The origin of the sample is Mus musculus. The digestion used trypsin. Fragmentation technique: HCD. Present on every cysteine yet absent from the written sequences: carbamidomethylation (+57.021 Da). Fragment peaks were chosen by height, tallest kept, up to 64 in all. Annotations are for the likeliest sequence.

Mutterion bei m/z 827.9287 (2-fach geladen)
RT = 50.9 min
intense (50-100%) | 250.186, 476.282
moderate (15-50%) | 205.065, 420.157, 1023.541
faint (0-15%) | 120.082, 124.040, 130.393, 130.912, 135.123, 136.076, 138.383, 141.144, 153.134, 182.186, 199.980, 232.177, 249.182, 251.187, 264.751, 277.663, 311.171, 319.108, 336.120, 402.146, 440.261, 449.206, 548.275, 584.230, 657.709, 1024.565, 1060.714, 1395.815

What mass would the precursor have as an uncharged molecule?
1653.843 Da, found by subtracting 1.00728 from the m/z and multiplying the difference by 2.

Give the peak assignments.
ion	m/z
y1-H2O	135.12
Imm-Y	136.08
y1	153.13
b2	205.07
y2-H2O	232.18
y2	250.19
b3	319.11
int. GYD	336.12
b4-H2O	402.15
b4	420.16
int. GYDL	449.21
y4	476.28
y9	1023.54

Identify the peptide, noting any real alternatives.
GM[+15.9949]NTLVGYDLVPEPK[+6.0201] (prob. 99%)

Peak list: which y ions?
y1, y2, y4 and y9.